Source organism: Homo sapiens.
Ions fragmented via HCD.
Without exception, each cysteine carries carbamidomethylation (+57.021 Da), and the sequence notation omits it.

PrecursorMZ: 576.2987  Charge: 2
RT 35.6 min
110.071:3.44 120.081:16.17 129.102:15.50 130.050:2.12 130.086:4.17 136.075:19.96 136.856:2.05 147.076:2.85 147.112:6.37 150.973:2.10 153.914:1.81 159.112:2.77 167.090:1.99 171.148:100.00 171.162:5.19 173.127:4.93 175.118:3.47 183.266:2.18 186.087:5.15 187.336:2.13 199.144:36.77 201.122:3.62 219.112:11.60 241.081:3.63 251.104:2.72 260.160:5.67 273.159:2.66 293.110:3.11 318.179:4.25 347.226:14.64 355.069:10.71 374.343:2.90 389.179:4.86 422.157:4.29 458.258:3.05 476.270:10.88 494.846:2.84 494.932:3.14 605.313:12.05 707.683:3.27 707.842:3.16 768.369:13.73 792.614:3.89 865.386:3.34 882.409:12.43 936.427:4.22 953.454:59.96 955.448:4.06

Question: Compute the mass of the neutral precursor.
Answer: By the relation M = (m/z − 1.00728) × 2, M is 1150.583 Da.

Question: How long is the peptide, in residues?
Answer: The peptide is 10 residues long.

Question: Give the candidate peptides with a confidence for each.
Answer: VVANYEESIK (99%)

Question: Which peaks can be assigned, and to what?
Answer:
147.112 → y1
347.226 → y3
476.270 → y4
605.313 → y5
768.369 → y6
882.409 → y7
953.454 → y8
199.144 → b2
129.102 → y1-H2O
130.086 → y1-NH3
458.258 → y4-H2O
865.386 → y7-NH3
936.427 → y8-NH3
171.148 → a2
173.127 → internal SI-CO
186.087 → internal AN
201.122 → internal SI
293.110 → internal YE
422.157 → internal YEE
136.075 → imm. Y